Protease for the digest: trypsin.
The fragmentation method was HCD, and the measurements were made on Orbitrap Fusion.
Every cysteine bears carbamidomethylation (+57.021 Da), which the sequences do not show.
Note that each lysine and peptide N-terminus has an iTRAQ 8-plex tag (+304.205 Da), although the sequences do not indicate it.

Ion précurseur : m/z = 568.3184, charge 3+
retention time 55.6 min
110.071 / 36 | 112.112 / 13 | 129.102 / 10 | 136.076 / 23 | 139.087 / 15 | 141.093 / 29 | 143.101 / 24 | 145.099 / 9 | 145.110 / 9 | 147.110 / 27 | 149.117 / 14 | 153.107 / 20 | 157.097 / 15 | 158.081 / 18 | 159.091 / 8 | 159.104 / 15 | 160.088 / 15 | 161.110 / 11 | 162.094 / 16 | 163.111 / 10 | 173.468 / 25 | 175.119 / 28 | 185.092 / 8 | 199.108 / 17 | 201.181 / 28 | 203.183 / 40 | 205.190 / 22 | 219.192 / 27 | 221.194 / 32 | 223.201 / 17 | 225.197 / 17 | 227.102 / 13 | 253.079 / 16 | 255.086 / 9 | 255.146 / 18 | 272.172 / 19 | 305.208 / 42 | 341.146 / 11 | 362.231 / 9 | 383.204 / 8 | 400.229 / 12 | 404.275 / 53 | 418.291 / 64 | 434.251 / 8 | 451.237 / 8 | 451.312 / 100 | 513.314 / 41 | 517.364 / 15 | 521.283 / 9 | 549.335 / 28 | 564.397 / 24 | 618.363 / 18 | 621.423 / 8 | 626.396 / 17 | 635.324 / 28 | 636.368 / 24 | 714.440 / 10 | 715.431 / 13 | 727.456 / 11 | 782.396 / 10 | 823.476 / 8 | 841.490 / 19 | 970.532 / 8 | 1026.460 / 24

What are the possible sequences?
LMSPENTLLQPR, 99%

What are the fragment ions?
[(418.291, "b1+"), (513.314, "y4+"), (549.335, "b2+"), (175.119, "y1+"), (636.368, "b3+"), (272.172, "y2+"), (841.490, "y7+"), (618.363, "b3-H2O+"), (255.146, "y2-NH3+"), (626.396, "y5+"), (400.229, "y3+"), (341.146, "internal PEN"), (823.476, "y7-H2O+"), (383.204, "y3-NH3+"), (970.532, "y8+")]

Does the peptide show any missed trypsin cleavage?
Count: 0.

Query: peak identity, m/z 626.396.
For m/z 626.396, the assignment is y5+: the last 5 residues (LLQPR), charge 1+.